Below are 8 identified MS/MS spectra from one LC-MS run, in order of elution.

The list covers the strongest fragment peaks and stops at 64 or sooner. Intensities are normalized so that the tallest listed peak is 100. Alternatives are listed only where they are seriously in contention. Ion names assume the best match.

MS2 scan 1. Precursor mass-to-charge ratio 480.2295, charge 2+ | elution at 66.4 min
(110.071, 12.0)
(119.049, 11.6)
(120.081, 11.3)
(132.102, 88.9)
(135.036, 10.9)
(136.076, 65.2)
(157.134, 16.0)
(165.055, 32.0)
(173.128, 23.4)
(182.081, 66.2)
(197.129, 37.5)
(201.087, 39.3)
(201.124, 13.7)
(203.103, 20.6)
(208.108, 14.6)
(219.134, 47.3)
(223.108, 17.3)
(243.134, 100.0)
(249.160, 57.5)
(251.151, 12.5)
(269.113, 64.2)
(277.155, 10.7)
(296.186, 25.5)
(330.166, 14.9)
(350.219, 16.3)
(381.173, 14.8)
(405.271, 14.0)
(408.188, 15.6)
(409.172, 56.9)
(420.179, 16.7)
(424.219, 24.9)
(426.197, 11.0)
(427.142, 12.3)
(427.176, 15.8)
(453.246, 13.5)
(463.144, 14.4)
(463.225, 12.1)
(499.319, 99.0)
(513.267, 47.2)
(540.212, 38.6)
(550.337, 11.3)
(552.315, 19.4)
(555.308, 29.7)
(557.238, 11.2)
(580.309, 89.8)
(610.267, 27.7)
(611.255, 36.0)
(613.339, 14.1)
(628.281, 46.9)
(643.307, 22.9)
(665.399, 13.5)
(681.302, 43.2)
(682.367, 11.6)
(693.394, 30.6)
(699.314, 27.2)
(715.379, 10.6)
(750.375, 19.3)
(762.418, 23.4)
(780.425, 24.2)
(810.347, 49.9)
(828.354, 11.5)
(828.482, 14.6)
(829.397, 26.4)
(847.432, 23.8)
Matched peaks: 132.102 y1 +L | 426.197 b4 | 557.238 b5 +M | 628.281 b6 +A | 699.314 b7 +A | 828.354 b8 +E | 243.134 y2-H2O | 208.108 b2-H2O | 408.188 b4-H2O | 409.172 b4-NH3 | 540.212 b5-NH3 | 610.267 b6-H2O | 611.255 b6-NH3 | 681.302 b7-H2O | 810.347 b8-H2O
Leading candidate: QPAEMAAEL (99%)

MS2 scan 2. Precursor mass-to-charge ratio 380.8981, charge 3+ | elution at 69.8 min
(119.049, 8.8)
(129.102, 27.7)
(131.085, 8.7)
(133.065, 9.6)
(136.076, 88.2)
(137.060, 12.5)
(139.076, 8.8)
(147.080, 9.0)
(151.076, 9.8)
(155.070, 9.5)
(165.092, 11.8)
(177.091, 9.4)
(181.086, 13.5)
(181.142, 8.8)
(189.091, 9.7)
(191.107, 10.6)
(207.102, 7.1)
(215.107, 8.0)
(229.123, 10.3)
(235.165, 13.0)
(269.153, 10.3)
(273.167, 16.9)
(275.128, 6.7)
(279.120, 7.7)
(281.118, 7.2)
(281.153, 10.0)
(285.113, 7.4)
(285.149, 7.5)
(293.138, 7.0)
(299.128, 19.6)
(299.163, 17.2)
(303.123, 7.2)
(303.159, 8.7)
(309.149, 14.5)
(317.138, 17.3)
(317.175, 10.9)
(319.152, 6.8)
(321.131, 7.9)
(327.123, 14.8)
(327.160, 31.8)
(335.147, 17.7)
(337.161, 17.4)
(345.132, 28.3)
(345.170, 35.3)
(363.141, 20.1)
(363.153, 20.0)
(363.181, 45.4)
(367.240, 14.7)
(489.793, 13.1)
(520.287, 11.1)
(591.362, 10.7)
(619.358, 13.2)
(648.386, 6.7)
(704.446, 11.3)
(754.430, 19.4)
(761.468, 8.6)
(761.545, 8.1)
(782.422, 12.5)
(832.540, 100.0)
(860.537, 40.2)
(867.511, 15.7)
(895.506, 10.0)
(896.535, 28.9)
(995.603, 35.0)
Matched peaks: 281.153 y2 +YV | 648.386 b5 | 761.468 b6 +L | 860.537 b7 +V | 832.540 a7 | 136.076 imm. Y
Leading candidate: KLYSRLVYV (90%)

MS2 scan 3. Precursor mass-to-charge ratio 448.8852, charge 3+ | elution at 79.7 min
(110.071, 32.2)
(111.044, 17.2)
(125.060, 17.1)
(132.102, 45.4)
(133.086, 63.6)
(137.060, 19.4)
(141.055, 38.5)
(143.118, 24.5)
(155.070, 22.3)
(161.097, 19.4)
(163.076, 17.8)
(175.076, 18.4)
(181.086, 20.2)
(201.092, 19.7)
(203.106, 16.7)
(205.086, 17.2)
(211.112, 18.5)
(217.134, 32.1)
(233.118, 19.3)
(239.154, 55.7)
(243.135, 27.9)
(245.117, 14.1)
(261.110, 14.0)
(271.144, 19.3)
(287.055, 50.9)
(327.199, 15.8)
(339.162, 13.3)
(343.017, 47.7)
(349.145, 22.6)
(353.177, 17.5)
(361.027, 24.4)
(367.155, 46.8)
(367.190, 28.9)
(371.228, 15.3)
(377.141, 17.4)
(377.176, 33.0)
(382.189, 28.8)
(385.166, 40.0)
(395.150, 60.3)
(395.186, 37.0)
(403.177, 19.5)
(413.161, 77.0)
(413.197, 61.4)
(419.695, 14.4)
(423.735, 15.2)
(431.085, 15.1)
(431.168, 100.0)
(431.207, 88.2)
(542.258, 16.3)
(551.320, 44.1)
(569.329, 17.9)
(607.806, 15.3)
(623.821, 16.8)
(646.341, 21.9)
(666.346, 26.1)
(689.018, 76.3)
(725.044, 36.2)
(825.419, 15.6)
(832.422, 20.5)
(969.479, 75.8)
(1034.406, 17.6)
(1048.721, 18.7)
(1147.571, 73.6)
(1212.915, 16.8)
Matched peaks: 132.102 y1 +L | 646.341 y5 | 832.422 y6 +W | 969.479 y7 +H | 243.135 y2-H2O | 110.071 imm. H
Leading candidate: MPFHWKQEEL (90%)

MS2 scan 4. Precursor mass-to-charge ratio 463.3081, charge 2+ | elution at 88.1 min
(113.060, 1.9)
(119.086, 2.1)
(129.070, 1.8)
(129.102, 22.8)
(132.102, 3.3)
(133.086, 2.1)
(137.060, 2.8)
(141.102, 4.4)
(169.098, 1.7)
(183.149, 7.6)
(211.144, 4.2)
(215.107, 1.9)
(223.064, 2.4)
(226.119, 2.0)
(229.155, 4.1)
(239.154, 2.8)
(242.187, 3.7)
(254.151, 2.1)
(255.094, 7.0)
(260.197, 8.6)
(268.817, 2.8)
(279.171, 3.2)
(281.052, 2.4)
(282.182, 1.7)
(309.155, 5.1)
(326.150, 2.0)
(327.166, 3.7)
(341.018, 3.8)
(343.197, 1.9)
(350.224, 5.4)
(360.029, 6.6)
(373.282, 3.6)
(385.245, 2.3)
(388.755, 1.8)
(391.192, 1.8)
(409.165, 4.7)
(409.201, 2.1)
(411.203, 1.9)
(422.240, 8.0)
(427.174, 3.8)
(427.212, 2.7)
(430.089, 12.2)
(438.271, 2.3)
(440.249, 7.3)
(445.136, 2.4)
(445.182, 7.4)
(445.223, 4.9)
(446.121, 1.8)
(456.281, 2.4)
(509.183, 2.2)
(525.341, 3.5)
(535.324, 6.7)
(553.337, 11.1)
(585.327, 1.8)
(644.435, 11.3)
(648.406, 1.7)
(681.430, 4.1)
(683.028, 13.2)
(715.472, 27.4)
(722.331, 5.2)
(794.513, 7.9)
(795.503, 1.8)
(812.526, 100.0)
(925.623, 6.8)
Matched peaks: 132.102 y1 +L | 260.197 y2 +K | 373.282 y3 +L | 644.435 y6 +GTI | 715.472 y7 +A | 812.526 y8 +P | 211.144 b2 +LP | 282.182 b3 +A | 440.249 b5 +GT | 553.337 b6 +I | 794.513 b8 +LK | 242.187 y2-H2O | 795.503 y8-NH3 | 422.240 b5-H2O | 535.324 b6-H2O | 648.406 b7-H2O | 388.755 b8-H2O++ | 183.149 a2 | 525.341 a6 | 141.102 internal PA-CO | 169.098 internal PA | 226.119 internal PAG | 327.166 internal PAGT | 343.197 internal AGTI | 385.245 internal GTIL
Leading candidate: LPAGTILKL (98%)

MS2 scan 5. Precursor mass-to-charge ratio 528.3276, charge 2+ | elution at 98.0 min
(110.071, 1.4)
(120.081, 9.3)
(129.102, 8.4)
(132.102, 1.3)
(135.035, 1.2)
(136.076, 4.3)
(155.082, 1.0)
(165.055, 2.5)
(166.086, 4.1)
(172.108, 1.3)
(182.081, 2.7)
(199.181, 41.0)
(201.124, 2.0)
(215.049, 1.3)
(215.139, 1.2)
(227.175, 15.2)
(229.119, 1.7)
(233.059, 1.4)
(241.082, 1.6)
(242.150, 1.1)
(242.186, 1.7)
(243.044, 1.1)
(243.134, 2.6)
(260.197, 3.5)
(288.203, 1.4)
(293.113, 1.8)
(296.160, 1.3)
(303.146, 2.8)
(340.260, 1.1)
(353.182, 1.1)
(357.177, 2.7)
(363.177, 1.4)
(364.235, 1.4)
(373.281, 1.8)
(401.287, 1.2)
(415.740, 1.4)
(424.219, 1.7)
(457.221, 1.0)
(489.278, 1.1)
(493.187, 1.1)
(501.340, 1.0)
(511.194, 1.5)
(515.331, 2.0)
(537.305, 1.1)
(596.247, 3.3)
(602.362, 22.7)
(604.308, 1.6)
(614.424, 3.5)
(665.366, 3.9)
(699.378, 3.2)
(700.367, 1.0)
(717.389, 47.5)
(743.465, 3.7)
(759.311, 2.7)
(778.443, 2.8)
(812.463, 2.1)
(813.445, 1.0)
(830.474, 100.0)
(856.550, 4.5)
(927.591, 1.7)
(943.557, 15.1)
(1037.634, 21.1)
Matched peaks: 132.102 y1 +L | 260.197 y2 +K | 373.281 y3 +L | 501.340 y4 +Q | 614.424 y5 +L | 743.465 y6 +E | 856.550 y7 +L | 927.591 y8 +A | 242.186 y2-H2O | 296.160 b3-NH3 | 424.219 b4-H2O | 537.305 b5-H2O | 665.366 b6-H2O | 778.443 b7-H2O | 172.108 a2
Leading candidate: QALELQLKL (90%)
Further peaks fit a co-eluting peptide: LLLDSNIRL (2+, m/z 528.83): 227.175 b2 | 288.203 y2 | 340.260 b3 | 401.287 y3 | 515.331 y4 | 602.362 y5 | 717.389 y6 | 830.474 y7 | 943.557 y8

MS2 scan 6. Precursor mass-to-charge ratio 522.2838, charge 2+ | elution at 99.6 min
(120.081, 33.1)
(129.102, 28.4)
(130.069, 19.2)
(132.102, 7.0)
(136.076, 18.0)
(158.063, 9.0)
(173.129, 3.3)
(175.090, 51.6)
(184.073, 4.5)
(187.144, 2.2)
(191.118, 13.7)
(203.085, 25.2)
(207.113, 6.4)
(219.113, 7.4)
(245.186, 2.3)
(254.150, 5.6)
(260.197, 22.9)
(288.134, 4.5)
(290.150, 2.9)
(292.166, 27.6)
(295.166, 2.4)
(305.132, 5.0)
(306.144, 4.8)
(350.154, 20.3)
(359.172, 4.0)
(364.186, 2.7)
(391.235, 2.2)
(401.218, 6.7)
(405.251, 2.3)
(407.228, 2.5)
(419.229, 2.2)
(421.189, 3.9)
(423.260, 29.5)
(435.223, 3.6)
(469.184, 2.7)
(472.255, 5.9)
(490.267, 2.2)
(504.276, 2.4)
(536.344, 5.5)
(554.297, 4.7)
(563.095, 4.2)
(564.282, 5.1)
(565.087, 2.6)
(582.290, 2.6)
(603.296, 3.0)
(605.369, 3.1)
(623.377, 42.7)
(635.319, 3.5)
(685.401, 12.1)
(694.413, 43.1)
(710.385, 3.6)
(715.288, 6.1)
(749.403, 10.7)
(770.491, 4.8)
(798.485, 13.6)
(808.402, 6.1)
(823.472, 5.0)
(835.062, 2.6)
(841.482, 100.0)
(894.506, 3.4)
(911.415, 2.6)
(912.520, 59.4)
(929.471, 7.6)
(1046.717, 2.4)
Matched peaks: 132.102 y1 +L | 260.197 y2 +K | 423.260 y3 +Y | 536.344 y4 +I | 623.377 y5 +S | 694.413 y6 +A | 841.482 y7 +F | 912.520 y8 +A | 203.085 b2 +MA | 350.154 b3 +F | 421.189 b4 +A | 405.251 y3-H2O | 605.369 y5-H2O | 823.472 y7-H2O | 894.506 y8-H2O | 603.296 b6-H2O | 175.090 a2 | 191.118 internal AF-CO | 219.113 internal AF | 288.134 internal FAS-H2O | 290.150 internal AFA | 292.166 internal YK | 306.144 internal FAS | 364.186 internal SIY | 419.229 internal FASI | 435.223 internal ASIY | 120.081 imm. F | 136.076 imm. Y
Leading candidate: MAFASIYKL (99%)

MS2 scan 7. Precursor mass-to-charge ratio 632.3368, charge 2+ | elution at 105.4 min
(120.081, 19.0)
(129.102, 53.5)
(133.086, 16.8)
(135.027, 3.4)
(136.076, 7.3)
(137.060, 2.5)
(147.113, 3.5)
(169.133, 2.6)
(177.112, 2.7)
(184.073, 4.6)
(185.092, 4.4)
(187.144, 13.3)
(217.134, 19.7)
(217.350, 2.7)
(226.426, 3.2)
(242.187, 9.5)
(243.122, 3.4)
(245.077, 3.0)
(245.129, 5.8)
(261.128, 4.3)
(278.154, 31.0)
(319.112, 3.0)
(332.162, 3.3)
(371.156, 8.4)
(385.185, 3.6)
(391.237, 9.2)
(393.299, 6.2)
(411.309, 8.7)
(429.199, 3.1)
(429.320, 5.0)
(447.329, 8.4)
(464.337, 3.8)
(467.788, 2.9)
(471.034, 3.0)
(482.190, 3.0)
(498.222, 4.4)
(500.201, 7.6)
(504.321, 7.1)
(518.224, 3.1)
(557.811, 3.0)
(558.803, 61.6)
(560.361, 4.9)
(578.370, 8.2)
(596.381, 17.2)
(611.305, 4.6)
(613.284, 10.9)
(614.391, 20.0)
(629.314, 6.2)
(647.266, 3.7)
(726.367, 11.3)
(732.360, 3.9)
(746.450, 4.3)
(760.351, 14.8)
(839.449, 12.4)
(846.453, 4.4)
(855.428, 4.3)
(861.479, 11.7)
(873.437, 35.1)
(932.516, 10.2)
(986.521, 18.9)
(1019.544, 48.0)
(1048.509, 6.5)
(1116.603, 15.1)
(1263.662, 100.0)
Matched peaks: 278.154 y2 +KM | 391.237 y3 +I | 504.321 y4 +I | 746.450 y6 +EI | 861.479 y7 +D | 932.516 y8 +A | 1019.544 y9 +S | 1116.603 y10 +P | 558.803 y10++ | 245.129 b2 +FP | 332.162 b3 +S | 518.224 b5 +AD | 647.266 b6 +E | 760.351 b7 +I | 873.437 b8 +I | 986.521 b9 +I | 557.811 b10++ +K | 261.128 y2-NH3 | 385.185 b4-H2O | 855.428 b8-H2O | 217.134 a2 | 732.360 a7 | 1263.662 prec | 185.092 internal PS | 242.187 internal IK | 245.077 internal DE | 371.156 internal PSAD | 429.199 internal ADEI | 500.201 internal PSADE | 613.284 internal PSADEI | 120.081 imm. F
Leading candidate: FPSADEIIIKM (99%)

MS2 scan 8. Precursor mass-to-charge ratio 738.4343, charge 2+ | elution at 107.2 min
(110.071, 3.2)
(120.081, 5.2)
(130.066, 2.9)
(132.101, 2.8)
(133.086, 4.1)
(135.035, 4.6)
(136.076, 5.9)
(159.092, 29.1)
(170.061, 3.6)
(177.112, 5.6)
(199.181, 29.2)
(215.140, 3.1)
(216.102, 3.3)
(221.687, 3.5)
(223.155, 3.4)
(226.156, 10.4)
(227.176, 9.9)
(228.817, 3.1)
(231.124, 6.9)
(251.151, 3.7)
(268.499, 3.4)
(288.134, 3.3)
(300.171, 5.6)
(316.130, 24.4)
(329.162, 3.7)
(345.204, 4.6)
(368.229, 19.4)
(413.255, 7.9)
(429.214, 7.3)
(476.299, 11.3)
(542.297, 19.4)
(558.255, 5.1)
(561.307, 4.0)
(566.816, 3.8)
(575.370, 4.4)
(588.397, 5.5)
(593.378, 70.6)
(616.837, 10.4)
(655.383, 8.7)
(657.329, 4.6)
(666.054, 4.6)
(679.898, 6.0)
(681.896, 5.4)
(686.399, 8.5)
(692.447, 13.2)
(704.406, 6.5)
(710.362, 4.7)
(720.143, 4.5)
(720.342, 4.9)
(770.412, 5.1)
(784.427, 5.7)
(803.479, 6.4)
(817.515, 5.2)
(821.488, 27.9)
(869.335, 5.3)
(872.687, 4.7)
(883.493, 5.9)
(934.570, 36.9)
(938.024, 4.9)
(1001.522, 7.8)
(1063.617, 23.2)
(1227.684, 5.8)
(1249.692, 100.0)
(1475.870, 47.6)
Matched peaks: 368.229 y3 +HLV | 593.378 y5 +PK | 692.447 y6 +V | 821.488 y7 +E | 934.570 y8 +I | 1063.617 y9 +E | 1249.692 y10 +W | 681.896 y11++ +I | 227.176 b2 +II | 413.255 b3 +W | 542.297 b4 +E | 655.383 b5 +I | 784.427 b6 +E | 883.493 b7 +V | 679.898 b11++ | 803.479 y7-H2O | 616.837 y10-NH3++ | 1227.684 b10-H2O | 199.181 a2 | 1475.870 prec | 223.155 internal HL-CO | 226.156 internal PK | 251.151 internal HL | 288.134 internal WE-CO | 300.171 internal IW | 316.130 internal WE | 429.214 internal IWE | 476.299 internal PKHL | 558.255 internal WEIE | 110.071 imm. H | 159.092 imm. W
Leading candidate: IIWEIEVPKHLV (99%)

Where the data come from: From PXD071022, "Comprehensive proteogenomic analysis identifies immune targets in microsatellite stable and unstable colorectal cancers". The sample was obtained from Homo sapiens. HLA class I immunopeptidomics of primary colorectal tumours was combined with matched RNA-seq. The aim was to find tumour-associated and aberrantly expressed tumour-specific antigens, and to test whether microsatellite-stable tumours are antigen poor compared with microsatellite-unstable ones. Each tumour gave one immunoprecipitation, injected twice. No protease was added before measurement. Which instrument? Orbitrap Ascend.